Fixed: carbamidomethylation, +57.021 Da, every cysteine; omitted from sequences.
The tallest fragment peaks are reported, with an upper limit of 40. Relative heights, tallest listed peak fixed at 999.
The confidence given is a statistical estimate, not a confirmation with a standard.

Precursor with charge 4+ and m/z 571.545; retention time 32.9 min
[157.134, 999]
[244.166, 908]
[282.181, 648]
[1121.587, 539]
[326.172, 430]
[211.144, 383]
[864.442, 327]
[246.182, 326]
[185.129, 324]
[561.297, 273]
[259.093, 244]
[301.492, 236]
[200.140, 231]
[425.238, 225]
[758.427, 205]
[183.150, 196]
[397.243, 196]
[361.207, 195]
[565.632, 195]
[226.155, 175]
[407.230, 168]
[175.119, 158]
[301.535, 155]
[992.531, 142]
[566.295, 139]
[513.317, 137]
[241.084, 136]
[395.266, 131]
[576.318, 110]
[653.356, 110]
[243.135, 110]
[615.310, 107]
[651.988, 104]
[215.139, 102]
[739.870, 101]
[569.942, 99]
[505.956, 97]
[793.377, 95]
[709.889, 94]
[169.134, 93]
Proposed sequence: ALEEYAKQDATAKGDAITYPK, high
PTMs: none
Calculated monoisotopic mass: 2282.1430 Da
Share of listed intensity explained: 33%
Cleavages seen: 6 of 20
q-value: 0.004
Precursor neutral mass: 2282.151 Da
Order not fixed by the main ion series: A1-L2, E3-K7, Q8-A12, G14-T18, P20-K21
Interpreted peaks: a2 157.134, b2 185.129, y2-H2O 226.155, y2 244.166, y3 407.230, y14++ 739.870, y8 864.442, y9 992.531

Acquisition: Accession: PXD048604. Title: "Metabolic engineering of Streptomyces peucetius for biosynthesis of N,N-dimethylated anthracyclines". Sample species: Streptomyces peucetius subsp. caesius. Biomass lysed in SDS buffer, chloroform-methanol precipitation, RapiGest, DTT/iodoacetamide, trypsin digestion, StageTip C18 desalting; nanoLC (HSS T3 C18) on Q Exactive HF, positive DDA, MaxQuant LFQ. Enzyme: trypsin. Fragmentation by HCD; spectra measured on Q Exactive HF.